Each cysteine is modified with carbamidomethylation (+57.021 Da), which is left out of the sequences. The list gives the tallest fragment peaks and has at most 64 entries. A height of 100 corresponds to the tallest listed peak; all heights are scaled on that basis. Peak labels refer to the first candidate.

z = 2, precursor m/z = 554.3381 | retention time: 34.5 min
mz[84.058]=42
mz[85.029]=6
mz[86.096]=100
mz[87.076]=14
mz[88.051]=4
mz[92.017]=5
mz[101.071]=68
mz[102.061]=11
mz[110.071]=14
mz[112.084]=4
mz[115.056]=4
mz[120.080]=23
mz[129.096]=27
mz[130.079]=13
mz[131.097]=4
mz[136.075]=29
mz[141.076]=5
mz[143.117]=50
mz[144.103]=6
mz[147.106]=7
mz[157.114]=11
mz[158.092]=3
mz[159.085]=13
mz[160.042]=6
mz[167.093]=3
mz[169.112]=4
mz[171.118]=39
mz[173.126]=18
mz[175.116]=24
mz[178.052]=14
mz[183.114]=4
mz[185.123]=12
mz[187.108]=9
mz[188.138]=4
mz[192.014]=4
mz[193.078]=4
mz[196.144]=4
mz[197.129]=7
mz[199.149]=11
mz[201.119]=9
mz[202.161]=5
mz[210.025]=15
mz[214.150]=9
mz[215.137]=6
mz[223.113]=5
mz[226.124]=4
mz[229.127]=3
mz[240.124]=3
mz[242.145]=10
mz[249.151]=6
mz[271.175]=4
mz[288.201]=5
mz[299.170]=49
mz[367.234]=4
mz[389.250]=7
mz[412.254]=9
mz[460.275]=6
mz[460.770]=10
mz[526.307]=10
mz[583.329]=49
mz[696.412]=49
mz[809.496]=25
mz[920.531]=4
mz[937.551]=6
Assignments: imm. L/I 86.10, imm. Q 101.07, a2 143.12, y6 696.41, b3 299.17, y5 583.33, y7 809.50, y1 175.12, imm. H 110.07, y4 526.31, y8-NH3^2 460.77, b4 412.25, y3 389.25, int TL-H2O 197.13, y8 937.55, y8-H2O^2 460.28, int TL 215.14, y2 288.20, a3 271.18, y8-NH3 920.53, y1-NH3 158.09
Interpretation: GLQILGHTLR, 0.99
Calculated mass: 1106.6560 Da
Mass error: +5.1 ppm
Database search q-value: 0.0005
Source protein: Potassium voltage-gated channel subfamily A member 4 (Kcna4, Q61423)
Position in protein: 464-473
Protein's organism: Mus musculus

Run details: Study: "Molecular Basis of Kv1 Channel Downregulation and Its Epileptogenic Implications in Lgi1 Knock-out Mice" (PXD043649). This one is from Mus musculus. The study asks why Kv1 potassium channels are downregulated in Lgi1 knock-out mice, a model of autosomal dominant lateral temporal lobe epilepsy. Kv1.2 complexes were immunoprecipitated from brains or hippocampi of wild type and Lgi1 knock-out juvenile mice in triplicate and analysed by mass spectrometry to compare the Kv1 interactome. Proteolytic enzyme: trypsin. Instrument | Q Exactive.